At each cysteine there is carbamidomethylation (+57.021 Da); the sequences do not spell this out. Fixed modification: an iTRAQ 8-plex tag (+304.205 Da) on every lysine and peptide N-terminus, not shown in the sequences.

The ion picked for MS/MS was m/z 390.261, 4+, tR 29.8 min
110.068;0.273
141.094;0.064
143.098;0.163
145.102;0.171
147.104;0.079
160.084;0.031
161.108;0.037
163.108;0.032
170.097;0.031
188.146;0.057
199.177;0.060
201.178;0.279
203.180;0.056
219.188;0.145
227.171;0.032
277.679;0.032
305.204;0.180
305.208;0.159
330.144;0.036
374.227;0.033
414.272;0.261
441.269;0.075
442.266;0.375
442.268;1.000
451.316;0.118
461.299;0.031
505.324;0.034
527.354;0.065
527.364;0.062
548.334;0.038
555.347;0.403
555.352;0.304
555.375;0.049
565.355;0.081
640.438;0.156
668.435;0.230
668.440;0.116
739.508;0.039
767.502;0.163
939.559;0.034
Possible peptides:
#1 HLIVLINK: firm, 99%
PTMs: only the fixed ones
Molecular formula: C59[13C]14H128N18[15N]2O16
Calculated monoisotopic mass: 1557.0228 Da
Cleavages seen: 6 of 7
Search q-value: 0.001
Taxon: Mus musculus
Measured neutral mass: 1557.015 Da
Stretches of unproven order: none
Matched peaks:
442.27	b1
555.35	b2
110.07	imm(H)
414.27	a1
767.50	b4
305.21	cleaved tag
640.44	a3
451.32	y1
668.44	b3
565.36	y2
527.36	a2
199.18	int LI-CO
739.51	a4
548.33	y2-NH3
227.17	int LI

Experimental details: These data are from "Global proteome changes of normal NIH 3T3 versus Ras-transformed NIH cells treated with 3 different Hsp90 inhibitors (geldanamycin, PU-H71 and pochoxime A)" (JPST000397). The biological source of the sample is Mus musculus. Conditions of this sample: material: cultured fibroblast cells; time: 24 h treatment; medium: DMEM with 10% fetal bovine serum; mixed in run: normal NIH-3T3 and Ras-transformed NIH-3T3 cells treated with vehicle (DMSO), geldanamycin, PU-H71 or pochoxime A. Enzymatic digestion was performed using trypsin. The mass spectrometer was TripleTOF 5600.